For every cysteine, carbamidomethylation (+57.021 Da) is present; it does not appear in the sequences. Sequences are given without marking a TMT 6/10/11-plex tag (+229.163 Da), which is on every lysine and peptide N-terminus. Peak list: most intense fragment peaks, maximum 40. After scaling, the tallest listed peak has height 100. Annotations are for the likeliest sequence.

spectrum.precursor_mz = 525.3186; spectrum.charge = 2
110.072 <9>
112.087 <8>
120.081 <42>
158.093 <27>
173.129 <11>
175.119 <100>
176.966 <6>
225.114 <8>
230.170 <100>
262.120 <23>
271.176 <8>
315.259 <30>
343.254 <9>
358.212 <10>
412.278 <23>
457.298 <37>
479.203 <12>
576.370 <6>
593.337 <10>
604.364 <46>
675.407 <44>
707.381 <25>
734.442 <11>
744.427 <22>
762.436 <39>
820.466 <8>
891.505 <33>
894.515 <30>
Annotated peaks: 175.119 is y1 +R | 593.337 is y5 | 707.381 is y6 +N | 343.254 is b1 +I | 457.298 is b2 +N | 604.364 is b3 +F | 675.407 is b4 +A | 762.436 is b5 +S | 158.093 is y1-NH3 | 271.176 is y2-NH3 | 358.212 is y3-NH3 | 744.427 is b5-H2O | 315.259 is a1 | 576.370 is a3 | 734.442 is a5 | 262.120 is internal NF | 112.087 is immonium R-NH3 | 120.081 is immonium F | 230.170 is intact tag
Proposed peptide: INFASLR
ID confidence: confident, 99%
Mods: only the fixed ones
Molecular formula: C45[13C]4H81N12[15N]O12
Monoisotopic mass: 1048.6232 Da
Precursor error: -0.5 ppm
Bond coverage: 6 of 6
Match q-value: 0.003
From protein: ATP-citrate synthase (ACLY, P53396)
Position in protein: 570-576
Taxon: Homo sapiens
Precursor neutral mass: 1048.623 Da
Cleavage: one end was not made by the enzyme
Order taken from the database: none

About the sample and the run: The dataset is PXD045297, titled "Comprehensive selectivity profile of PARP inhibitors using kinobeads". Sample: Homo sapiens. Sample details: material: lysate mix of HEK293, K-562, HepG2 cells and placenta; method: kinobeads pull-down, TMT labelled. For digestion, trypsin was used.